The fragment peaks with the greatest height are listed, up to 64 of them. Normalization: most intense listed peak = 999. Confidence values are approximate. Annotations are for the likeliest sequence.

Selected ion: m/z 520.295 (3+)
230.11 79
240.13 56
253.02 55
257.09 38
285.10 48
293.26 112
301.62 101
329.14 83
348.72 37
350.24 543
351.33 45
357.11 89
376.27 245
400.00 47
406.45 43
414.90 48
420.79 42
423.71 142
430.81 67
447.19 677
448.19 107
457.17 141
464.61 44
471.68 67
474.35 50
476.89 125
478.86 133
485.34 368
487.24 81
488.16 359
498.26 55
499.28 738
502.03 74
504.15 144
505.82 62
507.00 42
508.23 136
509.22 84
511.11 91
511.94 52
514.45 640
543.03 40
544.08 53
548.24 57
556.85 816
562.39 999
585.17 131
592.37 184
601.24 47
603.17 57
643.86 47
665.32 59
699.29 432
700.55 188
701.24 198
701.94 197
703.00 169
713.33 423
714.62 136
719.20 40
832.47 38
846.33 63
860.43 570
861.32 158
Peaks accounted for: 562.39 y3, 556.85 b7(2+), 499.28 b6(2+), 447.19 y2, 514.45 precursor-18(3+), 860.43 b5, 350.24 y4(2+), 699.29 y4, 713.33 b4, 488.16 y6(2+), 376.27 y1, 592.37 b8(2+), 861.32 b5+i, 423.71 y5(2+), 457.17 b2, 478.86 y6-18(2+), 585.17 b3, 293.26 b3(2+), 448.19 y2+i, 357.11 b4(2+), 329.14 b1, 430.81 b5(2+), 846.33 y5
Possible peptides: {"[TMT6plex]-VQQQFHDAK[TMT6plex]": "99%"}
Chemical formula: C64[13C]8H113N17[15N]2O19 | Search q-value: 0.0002

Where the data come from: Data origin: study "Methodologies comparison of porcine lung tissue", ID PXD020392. Sample origin: Sus scrofa domesticus. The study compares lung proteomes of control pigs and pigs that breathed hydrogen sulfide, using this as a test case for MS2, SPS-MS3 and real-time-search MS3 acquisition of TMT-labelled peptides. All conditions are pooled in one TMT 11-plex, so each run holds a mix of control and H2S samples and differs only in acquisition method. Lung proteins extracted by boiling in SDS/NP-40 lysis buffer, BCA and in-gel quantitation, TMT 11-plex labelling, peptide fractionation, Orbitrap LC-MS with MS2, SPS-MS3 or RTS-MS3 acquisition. Sample conditions: material: lung tissue; tmt mix: control and hydrogen sulfide inhalation lung samples; fraction: fraction 4. The protease used was trypsin. Spectra from Orbitrap Fusion Lumos, fragmentation method CID. Low-resolution MS/MS; allow 0.5 m/z on fragment masses.